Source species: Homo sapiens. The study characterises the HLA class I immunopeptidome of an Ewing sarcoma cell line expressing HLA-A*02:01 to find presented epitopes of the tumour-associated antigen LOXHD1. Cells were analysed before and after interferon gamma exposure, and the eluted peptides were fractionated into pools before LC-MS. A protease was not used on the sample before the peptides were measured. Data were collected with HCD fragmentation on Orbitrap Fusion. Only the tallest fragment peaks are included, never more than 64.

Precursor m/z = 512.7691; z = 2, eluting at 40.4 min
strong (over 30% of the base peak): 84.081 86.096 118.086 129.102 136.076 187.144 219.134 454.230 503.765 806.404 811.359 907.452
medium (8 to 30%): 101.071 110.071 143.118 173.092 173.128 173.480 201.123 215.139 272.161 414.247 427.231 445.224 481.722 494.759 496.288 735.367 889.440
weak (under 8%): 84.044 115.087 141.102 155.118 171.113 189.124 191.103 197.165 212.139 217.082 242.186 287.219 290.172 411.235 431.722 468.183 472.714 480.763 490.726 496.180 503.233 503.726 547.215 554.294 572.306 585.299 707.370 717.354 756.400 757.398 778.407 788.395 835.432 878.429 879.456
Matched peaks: y1 +V = 118.086, y2 +T = 219.134, y3 +A = 290.172, b2 +KL = 242.186, b6 = 572.306, b7 +Y = 735.367, b8 +A = 806.404, b9 +T = 907.452, b9++ = 454.230, y2-H2O = 201.123, y3-H2O = 272.161, y9-H2O = 878.429, b6-H2O = 554.294, b7-H2O = 717.354, b8-H2O = 788.395, b9-H2O = 889.440, b9-H2O++ = 445.224, a7 = 707.370, a8 = 778.407, a9 = 879.456, p-H2O++ = 503.765, internal LG-CO = 143.118, internal LG = 171.113, internal AT = 173.092, imm(E-H2O) = 84.044, imm(K-NH3) = 84.081, imm(L/I) = 86.096, imm(Y) = 136.076
Candidate sequences: {"KLGEGSYATV": "99%"}
Modified residues: none; Elemental formula: C45H73N11O16; Mass error: -0.0 ppm; Matched intensity: 66%; Backbone bonds with an ion: 5 of 9; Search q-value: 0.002; Neutral mass: 1023.524 Da; Order taken from the database: K1-L2, G3-S6